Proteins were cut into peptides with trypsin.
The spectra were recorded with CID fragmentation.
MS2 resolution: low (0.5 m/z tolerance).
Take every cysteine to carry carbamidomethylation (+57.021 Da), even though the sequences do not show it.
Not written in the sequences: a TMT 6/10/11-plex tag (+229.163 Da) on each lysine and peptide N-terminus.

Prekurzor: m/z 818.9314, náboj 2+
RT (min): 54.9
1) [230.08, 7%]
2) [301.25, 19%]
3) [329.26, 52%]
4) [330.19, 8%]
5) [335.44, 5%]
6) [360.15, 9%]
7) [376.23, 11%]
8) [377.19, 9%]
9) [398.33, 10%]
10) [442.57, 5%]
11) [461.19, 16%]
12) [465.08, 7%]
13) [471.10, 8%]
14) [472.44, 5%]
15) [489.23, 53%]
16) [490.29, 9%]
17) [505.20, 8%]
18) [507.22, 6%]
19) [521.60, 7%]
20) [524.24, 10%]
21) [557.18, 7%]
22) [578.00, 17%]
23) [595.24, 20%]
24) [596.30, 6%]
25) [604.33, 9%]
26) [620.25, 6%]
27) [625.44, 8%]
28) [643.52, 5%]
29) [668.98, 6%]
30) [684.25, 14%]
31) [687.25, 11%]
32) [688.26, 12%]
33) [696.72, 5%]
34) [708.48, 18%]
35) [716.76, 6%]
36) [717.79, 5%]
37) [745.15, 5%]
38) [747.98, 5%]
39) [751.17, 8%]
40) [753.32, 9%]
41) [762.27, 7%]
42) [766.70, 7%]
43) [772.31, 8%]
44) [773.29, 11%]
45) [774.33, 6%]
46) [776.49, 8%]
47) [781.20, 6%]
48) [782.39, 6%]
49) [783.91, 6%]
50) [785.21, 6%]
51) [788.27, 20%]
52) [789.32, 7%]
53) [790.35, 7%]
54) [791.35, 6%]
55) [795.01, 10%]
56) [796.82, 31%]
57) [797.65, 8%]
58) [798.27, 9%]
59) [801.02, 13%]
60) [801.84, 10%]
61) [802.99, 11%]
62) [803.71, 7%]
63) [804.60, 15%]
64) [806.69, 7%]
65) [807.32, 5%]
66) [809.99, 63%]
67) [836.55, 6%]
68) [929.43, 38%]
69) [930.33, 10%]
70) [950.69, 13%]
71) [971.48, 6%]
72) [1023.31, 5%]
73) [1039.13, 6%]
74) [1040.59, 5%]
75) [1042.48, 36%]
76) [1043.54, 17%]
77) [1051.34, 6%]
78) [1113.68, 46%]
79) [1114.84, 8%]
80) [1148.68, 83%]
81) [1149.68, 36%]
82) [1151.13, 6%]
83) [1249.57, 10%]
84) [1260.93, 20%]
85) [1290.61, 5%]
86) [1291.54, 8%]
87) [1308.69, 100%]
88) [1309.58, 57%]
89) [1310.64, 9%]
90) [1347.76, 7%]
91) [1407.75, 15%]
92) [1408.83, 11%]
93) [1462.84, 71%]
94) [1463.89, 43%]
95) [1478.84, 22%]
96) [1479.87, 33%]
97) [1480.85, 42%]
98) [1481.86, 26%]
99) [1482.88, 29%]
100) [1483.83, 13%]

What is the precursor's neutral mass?
1635.848 Da, where the mass equals 2 times (m/z − 1.00728).

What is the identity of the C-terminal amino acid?
Residue: arginine (R).

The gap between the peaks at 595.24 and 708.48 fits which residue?
The residue matching the gap of 113.24 is leucine or isoleucine (L/I), residue mass 113.08.

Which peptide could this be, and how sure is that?
VCPTEIIAFSDR
Confidence in the match: 99%
Other possibilities: -

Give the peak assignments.
y11 (1308.69), y10 (1148.68), b11 (1462.84), precursor-H2O++ (809.99), y11 iso1 (1309.58), b2 (489.23), b1 (329.26), b8 (1113.68), b11 iso1 (1463.89), b6 (929.43), b7 (1042.48), y10 iso1 (1149.68), y5 (595.24), b9 (1260.93), a1 (301.25), y6 (708.48), b7 iso1 (1043.54), a2 (461.19), y8 (950.69), b4 (687.25), y4 (524.24), b6 iso1 (930.33), y3-NH3 (360.15), b5-H2O (798.27), b2 iso1 (490.29), b8 iso1 (1114.84), b10 (1347.76), y5 iso1 (596.30), y4-NH3 (507.22), y11-H2O (1290.61)